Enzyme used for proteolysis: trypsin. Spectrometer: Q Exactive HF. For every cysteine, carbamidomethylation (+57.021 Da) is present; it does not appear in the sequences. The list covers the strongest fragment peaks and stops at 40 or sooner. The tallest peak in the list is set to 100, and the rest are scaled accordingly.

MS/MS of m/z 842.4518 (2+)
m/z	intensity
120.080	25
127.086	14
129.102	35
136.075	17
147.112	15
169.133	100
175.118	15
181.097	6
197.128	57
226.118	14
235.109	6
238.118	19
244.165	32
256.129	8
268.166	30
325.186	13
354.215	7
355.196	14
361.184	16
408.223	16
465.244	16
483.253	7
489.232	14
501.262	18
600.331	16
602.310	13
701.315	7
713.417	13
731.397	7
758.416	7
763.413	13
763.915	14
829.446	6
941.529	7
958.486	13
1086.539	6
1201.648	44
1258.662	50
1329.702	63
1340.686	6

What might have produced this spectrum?
GTPVAGPYVEIVEQPK (confident, 99%)

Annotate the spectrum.
147.112 y1; 244.165 y2; 501.262 y4; 600.331 y5; 713.417 y6; 941.529 y8; 1201.648 y10; 1258.662 y11; 1329.702 y12; 763.413 y14^2; 256.129 b3; 355.196 b4; 483.253 b6; 129.102 y1-H2O; 354.215 y3-H2O; 238.118 b3-H2O; 408.223 b5-H2O; 465.244 b6-H2O; 169.133 internal PV-CO; 197.128 internal PV; 226.118 internal QP; 268.166 internal PVA; 325.186 internal PVAG; 489.232 internal PYVE; 136.075 imm. Y; 763.915 y14^2 M+1

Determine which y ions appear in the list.
y1, y2, y4, y5, y6, y8, y10, y11, y12 and y14.